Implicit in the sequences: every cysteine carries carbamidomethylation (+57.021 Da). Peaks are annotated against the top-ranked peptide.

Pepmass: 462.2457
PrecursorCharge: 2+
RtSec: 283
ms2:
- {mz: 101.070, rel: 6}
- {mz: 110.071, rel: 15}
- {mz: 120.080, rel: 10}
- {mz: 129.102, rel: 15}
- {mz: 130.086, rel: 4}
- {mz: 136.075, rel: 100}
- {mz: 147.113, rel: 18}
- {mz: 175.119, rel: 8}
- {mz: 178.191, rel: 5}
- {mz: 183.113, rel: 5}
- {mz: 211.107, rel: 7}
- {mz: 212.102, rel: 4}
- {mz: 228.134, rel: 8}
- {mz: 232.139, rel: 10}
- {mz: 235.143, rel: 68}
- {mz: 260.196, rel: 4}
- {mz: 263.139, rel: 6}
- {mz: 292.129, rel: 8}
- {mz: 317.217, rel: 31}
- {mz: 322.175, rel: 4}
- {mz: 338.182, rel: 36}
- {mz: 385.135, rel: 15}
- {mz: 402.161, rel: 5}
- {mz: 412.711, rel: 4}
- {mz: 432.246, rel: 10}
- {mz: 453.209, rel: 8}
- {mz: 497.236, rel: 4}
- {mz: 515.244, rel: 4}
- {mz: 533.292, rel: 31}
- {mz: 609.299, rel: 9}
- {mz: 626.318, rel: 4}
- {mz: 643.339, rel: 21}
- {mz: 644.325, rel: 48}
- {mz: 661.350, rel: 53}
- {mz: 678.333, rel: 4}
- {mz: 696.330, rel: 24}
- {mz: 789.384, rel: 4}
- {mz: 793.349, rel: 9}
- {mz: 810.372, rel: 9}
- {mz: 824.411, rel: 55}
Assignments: 147.113: y1, 260.196: y2, 317.217: y3, 432.246: y4, 533.292: y5, 661.350: y6, 824.411: y7, 412.711: y7++, 263.139: b2, 129.102: y1-H2O, 130.086: y1-NH3, 643.339: y6-H2O, 644.325: y6-NH3, 322.175: y6-H2O++, 235.143: a2, 292.129: int. YQ, 402.161: int. QTDG, 101.070: immonium Q, 136.075: immonium Y
Best candidate: VYQTDGLK
Certainty: 0.99
Mods: none
Intensity explained: 71%
Backbone bonds with an ion: 7 of 7
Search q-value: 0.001
Stretches of unproven order: none

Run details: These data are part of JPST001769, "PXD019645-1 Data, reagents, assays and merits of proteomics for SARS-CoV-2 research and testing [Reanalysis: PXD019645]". Digestion of the proteins employed trypsin. Data were collected on Orbitrap Fusion Lumos.